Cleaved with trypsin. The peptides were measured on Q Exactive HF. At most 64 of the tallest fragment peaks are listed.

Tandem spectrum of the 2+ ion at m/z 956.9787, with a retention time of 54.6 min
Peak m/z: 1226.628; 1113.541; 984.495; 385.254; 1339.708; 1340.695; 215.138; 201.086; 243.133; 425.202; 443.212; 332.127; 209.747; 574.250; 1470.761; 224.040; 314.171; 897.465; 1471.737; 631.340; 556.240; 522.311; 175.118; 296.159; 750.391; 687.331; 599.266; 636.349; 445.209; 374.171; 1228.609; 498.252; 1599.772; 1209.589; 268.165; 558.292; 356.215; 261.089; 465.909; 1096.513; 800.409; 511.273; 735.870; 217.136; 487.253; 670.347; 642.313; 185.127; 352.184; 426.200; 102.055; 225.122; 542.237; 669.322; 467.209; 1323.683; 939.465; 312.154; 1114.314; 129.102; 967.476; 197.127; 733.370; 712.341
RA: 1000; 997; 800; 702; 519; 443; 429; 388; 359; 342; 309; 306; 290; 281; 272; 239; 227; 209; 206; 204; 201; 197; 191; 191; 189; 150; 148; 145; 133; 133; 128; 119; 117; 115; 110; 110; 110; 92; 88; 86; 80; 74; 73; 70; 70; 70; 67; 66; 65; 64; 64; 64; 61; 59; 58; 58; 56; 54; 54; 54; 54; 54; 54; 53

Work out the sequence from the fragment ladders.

The uncharged mass of the precursor at m/z 956.9787 (2+) is 1911.943 Da.

y ions in order from the C-terminus, measured from water plus a proton (19.018):
y1 175.118: +156.100 = R
y3 385.254: +210.136 = a gap that may be L/I + P (this step gives no order)
y4 522.311: +137.057 = H
y5 636.349: +114.038 = N
y6 750.391: +114.042 = N
y7 897.465: +147.074 = F
y8 984.495: +87.030 = S
y9 1113.541: +129.046 = E
y10 1226.628: +113.087 = L/I
y11 1339.708: +113.080 = L/I
y12 1470.761: +131.053 = M
Last y ion to MH+: 442.19 = a stretch of undetermined residues

b-ion series, N-terminus onward, starting at 1.007 (a proton):
b2 243.133: +242.126 = a gap that may be E + L/I, or K + N (this step gives no order)
b3 314.171: +71.038 = A
b4 443.212: +129.041 = E
b5 574.250: +131.038 = M
b6 687.331: +113.081 = L/I
b7 800.409: +113.078 = L/I

Result: [242.126 Da]AEMLLESFNNH[210.136 Da]R, incomplete where a mass is shown. Read L as L or I.

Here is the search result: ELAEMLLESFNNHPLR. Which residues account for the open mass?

Gap 242.126 -> EL (242.127)
Gap 210.136 -> PL (210.137)
The whole peptide comes to 1911.951 Da, against 1911.943 measured.

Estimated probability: 99%
Fragment matches:
m/z 175.118: y1 +R
m/z 385.254: y3 +PL
m/z 522.311: y4 +H
m/z 636.349: y5 +N
m/z 750.391: y6 +N
m/z 897.465: y7 +F
m/z 984.495: y8 +S
m/z 1113.541: y9 +E
m/z 1226.628: y10 +L
m/z 1339.708: y11 +L
m/z 670.347: y11 2+
m/z 1470.761: y12 +M
m/z 735.870: y12 2+
m/z 1599.772: y13 +E
m/z 243.133: b2 +EL
m/z 314.171: b3 +A
m/z 443.212: b4 +E
m/z 574.250: b5 +M
m/z 687.331: b6 +L
m/z 800.409: b7 +L
m/z 733.370: y6-NH3
m/z 967.476: y8-NH3
m/z 1096.513: y9-NH3
m/z 1209.589: y10-NH3
m/z 225.122: b2-H2O
m/z 296.159: b3-H2O
m/z 425.202: b4-H2O
m/z 556.240: b5-H2O
m/z 669.322: b6-H2O
m/z 102.055: a1
m/z 215.138: a2
m/z 185.127: int LA
m/z 201.086: int AE
m/z 261.089: int EM
m/z 332.127: int AEM
m/z 356.215: int LLE
m/z 374.171: int EML
m/z 445.209: int LAEM
m/z 487.253: int EMLL